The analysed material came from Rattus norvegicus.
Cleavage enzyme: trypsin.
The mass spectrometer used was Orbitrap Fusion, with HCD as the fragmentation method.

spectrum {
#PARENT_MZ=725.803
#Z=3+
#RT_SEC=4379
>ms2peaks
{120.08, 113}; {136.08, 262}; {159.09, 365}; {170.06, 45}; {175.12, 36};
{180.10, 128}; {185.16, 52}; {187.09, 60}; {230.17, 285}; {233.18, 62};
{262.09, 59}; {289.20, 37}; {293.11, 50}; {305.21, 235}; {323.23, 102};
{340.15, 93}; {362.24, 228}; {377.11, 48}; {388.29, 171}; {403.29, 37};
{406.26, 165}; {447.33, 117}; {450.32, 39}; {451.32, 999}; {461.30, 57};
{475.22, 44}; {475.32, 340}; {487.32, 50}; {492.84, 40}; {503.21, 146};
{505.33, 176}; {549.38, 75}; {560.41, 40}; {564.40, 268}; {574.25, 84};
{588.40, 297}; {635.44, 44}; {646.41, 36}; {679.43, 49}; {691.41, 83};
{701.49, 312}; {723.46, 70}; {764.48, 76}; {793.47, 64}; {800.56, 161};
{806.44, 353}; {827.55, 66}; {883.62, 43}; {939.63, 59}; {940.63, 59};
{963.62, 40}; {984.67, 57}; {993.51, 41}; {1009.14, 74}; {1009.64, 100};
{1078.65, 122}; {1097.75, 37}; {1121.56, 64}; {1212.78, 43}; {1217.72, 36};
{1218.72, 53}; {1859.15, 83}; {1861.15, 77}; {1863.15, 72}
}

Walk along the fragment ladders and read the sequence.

The neutral mass is 2174.387 Da for the 3+ precursor at m/z 725.803.

Start at 19.018 (water plus a proton) and follow the y series from the C-terminus:
y1 451.32: +432.30 = K(+304.21)
y2 883.62: +432.30 = K(+304.21)
y3 984.67: +101.05 = T
y4 1097.75: +113.08 = L/I
y5 1212.78: +115.03 = D
What remains between the final y ion and the whole peptide (MH+)? 962.61 = a gap, left open

With a proton (1.007) as the starting point, the b ladder from the N-terminus reads:
b1 362.24: +361.23 = G with the terminal +304.21
b2 475.32: +113.08 = L/I
b3 588.40: +113.08 = L/I
b4 701.49: +113.09 = L/I
b5 800.56: +99.07 = V
b6 963.62: +163.06 = Y
b7 1078.65: +115.03 = D

Matched to [TMTpro]-GIILVYDITK[TMTpro]K[TMTpro], 2174.386 Da calc. The mass differences alone cannot distinguish L from I.

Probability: 0.99
Marked peaks: 136.08 = imm Y, 305.21 = whole tag, 362.24 = b1, 447.33 = a2, 451.32 = y1, 475.32 = b2, 492.84 = y3(2+), 549.38 = y4(2+), 560.41 = a3, 588.40 = b3, 701.49 = b4, 800.56 = b5, 883.62 = y2, 963.62 = b6, 984.67 = y3, 1078.65 = b7, 1097.75 = y4, 1212.78 = y5